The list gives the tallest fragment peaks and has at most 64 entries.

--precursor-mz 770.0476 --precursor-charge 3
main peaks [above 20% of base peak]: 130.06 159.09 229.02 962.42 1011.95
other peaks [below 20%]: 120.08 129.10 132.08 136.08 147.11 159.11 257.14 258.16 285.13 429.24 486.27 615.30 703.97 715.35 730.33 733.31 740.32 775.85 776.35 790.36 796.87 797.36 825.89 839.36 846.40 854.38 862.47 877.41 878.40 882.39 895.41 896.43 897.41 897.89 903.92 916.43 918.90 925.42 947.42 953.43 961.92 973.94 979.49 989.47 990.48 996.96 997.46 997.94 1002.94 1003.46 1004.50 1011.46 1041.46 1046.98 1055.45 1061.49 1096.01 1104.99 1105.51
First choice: KTC(cam)DPLYQQALLFDEGPQGK, highly likely, 90%
Mods: carbamidomethylation on C3
Molecular formula: C102H158N26O33S
Share of listed intensity explained: 19%
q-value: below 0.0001
Protein: Regulating synaptic membrane exocytosis protein 3 (RIMS3, Q9UJD0)
Position in protein: 216-235
Order taken from the database: K1-L6, Q8-L11, P17-G19
Fragment matches: 120.08 immonium F; 129.10 y(1)-H2O+; 136.08 immonium Y; 147.11 y(1)+; 429.24 y(4)+; 486.27 y(5)+; 615.30 y(6)+; 715.35 b(6)+; 730.33 y(7)+; 877.41 y(8)+; 878.40 b(7)+; 990.48 y(9)+

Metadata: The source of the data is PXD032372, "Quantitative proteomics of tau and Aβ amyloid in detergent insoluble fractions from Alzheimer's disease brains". Taxon: Homo sapiens. Sample conditions: material: frontal cortex; clinical group: Alzheimer's disease. Proteolysis was carried out with trypsin. Mass spectrometer Orbitrap Eclipse, fragmentation HCD.